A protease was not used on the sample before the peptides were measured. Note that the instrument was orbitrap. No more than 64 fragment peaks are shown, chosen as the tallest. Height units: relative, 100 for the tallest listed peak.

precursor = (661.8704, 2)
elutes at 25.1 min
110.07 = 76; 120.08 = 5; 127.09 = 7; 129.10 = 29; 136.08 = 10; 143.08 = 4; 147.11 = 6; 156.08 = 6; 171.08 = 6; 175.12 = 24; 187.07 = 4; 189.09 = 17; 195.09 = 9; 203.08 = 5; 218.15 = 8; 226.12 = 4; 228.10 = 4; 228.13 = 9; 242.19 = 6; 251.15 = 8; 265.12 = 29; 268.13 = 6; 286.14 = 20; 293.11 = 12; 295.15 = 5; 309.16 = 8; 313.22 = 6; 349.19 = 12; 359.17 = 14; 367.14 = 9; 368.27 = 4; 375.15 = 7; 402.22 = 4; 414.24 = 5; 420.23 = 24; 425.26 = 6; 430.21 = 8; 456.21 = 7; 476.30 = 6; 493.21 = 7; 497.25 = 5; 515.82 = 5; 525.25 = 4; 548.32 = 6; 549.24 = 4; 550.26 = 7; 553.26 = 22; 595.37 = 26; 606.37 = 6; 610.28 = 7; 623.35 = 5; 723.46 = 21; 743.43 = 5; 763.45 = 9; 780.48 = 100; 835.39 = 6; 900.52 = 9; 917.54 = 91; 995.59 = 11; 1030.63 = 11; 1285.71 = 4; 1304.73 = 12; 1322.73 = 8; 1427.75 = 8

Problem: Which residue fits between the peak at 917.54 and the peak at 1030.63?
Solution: The spacing of 113.09 matches leucine or isoleucine (L/I), whose residue mass is 113.08.

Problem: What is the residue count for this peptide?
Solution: 11 residues long.

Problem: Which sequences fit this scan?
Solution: EYLHGKGIIHR, probability 99%

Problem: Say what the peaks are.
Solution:
y1+: 175.12
y3+: 425.26
y5+: 595.37
y6+: 723.46
y7+: 780.48
y8+: 917.54
y9+: 1030.63
y9++: 515.82
b2+: 293.11
y2-NH3+: 295.15
y7-NH3+: 763.45
y8-NH3+: 900.52
b4-H2O+: 525.25
a2+: 265.12
precursor+: 1322.73
HG internal: 195.09
LH internal: 251.15
immonium H: 110.07
immonium Y: 136.08